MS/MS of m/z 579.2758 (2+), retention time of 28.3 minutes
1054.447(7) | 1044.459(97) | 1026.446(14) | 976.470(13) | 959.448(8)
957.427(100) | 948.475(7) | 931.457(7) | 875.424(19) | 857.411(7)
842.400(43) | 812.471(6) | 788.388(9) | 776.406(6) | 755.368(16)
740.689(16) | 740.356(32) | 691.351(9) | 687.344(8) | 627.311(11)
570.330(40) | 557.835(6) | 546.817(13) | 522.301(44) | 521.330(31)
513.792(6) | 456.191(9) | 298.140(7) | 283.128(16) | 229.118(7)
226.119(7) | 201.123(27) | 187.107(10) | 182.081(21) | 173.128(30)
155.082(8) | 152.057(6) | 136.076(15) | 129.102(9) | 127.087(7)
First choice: LSDSQRTSTY (confidence 0.99)
Chemical formula: C47H76N14O20
Share of listed intensity explained: 62%
Backbone bonds with an ion: 9 of 9
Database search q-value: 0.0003
Species: Homo sapiens
Observed mass: 1156.537 Da
Order taken from the database: none
Peak labels:
136.076 imm Y
173.128 a2+
182.081 y1+
201.123 b2+
283.128 y2+
298.140 b3-H2O+
627.311 y5+
687.344 b6+
755.368 y6+
788.388 b7+
842.400 y7+
857.411 b8-H2O+
875.424 b8+
948.475 a9+
957.427 y8+
959.448 b9-NH3+
976.470 b9+
1026.446 y9-H2O+
1044.459 y9+

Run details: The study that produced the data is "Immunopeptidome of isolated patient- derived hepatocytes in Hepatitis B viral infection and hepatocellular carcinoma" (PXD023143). Sample source (organism): Homo sapiens. Sample details: extract: HLA-I bound peptides (immunoprecipitation). Measurement was carried out with no protease digestion. Which instrument and fragmentation? Orbitrap Fusion Lumos and HCD.